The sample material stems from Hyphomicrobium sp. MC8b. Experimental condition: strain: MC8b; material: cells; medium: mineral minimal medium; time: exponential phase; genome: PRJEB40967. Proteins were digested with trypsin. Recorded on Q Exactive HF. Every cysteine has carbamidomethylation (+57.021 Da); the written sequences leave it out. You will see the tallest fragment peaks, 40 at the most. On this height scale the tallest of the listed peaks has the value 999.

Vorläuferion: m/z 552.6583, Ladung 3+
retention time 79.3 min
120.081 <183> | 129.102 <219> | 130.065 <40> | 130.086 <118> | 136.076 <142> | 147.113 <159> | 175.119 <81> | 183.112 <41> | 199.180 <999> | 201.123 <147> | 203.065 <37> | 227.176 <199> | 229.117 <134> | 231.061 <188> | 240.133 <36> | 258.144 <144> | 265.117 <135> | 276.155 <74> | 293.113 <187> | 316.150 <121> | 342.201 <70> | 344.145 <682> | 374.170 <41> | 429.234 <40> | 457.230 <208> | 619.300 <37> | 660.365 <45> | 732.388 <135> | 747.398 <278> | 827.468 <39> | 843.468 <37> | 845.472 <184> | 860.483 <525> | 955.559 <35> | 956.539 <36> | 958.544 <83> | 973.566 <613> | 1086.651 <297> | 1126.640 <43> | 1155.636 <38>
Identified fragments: y1-H2O+ 129.102, y1-NH3+ 130.086, y1+ 147.113, LS-H2O internal 183.112, a2+ 199.180, LS internal 201.123, DD-CO internal 203.065, b2+ 227.176, ID internal 229.117, DD internal 231.061, y2-H2O+ 258.144, y2+ 276.155, b3+ 342.201, IDD internal 344.145, a4+ 429.234, b4+ 457.230, y5+ 660.365, y6+ 747.398, y7+ 860.483, y8-H2O+ 955.559, y8-NH3+ 956.539, y8+ 973.566, y9+ 1086.651
Sequence: LIDDLLLLSRVEEK
ID confidence: very strong, 99%
Also possible: none
PTMs: none; Elemental formula: C74H130N18O24; Theoretical neutral mass: 1654.9505 Da; Error: +1.5 ppm; Intensity explained: 77%; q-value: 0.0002; Neutral mass: 1654.953 Da